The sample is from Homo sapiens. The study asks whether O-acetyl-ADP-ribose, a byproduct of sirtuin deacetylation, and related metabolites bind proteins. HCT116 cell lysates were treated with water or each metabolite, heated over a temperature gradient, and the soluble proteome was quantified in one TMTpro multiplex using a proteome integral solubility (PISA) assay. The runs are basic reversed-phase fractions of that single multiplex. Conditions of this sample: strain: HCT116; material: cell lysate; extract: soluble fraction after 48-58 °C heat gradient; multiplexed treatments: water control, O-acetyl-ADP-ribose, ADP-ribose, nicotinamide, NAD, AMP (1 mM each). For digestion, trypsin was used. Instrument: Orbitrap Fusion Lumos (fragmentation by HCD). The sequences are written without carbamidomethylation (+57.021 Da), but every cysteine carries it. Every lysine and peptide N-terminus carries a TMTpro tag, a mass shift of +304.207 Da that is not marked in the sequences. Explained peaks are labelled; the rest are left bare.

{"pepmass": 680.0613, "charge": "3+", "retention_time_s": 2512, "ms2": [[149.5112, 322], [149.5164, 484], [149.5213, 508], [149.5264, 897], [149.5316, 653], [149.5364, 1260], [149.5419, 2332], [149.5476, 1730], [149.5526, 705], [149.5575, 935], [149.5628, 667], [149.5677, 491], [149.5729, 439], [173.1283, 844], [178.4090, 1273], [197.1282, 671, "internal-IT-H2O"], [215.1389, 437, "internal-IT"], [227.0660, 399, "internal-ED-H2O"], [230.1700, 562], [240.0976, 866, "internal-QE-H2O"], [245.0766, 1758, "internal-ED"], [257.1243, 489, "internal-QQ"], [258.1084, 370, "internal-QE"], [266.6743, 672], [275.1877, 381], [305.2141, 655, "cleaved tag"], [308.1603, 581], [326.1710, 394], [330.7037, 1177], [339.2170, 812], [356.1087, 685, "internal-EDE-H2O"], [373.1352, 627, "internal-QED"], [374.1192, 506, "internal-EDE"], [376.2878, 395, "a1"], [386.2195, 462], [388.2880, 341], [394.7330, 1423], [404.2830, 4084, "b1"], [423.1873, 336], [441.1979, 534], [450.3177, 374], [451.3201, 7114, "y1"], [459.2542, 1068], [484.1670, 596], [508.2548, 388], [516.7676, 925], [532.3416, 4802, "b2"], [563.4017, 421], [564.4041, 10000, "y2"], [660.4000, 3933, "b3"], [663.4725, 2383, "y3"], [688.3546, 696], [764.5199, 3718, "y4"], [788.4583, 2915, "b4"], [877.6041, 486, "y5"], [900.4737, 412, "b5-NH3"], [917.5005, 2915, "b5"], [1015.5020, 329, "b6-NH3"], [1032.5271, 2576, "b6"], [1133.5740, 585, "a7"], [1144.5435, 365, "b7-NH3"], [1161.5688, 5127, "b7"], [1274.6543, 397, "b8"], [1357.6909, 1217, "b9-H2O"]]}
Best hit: VQQQEDEITVLK (99%)
Modified residues: only the fixed ones | Monoisotopic mass: 2037.1603 Da | Explained intensity: 70% | Cleavages seen: 11 of 11 | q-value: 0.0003 | Source protein: Echinoderm microtubule-associated protein-like 4 (EML4, Q9HC35) | Location: 31-42 | Stretches of unproven order: none